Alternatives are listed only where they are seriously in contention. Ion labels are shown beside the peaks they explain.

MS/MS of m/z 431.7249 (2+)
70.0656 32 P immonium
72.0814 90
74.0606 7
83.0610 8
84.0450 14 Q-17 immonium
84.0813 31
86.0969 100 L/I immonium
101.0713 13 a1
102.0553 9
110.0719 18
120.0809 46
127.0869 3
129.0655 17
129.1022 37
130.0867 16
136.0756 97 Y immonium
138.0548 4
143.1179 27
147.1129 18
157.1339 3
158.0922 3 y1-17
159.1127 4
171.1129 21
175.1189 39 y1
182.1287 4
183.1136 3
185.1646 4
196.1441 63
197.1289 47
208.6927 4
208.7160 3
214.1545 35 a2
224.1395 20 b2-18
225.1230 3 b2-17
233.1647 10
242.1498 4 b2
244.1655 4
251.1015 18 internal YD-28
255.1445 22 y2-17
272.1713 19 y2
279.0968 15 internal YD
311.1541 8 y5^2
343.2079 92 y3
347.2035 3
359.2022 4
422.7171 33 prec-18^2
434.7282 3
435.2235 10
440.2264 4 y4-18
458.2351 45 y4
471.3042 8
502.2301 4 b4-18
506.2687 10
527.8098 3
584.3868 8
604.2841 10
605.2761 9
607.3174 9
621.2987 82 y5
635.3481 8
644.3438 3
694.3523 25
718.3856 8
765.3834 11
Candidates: {"QIYDAPR": "fairly confident"}
Formula: C38H59N11O12
Monoisotopic mass: 861.4345 Da

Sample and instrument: Source species: Burkholderia sp. H5.7(2011). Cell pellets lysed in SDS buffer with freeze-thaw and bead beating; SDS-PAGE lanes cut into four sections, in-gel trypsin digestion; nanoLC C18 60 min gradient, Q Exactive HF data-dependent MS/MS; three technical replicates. Sample conditions: strain: SRS-46; genome: SAMN08567954; material: cells; treatment: uranyl nitrate; dose: 1000 µM uranium; time: 1 day; medium: 4 M medium with 0.04% yeast extract. Enzymatic digestion was performed using trypsin.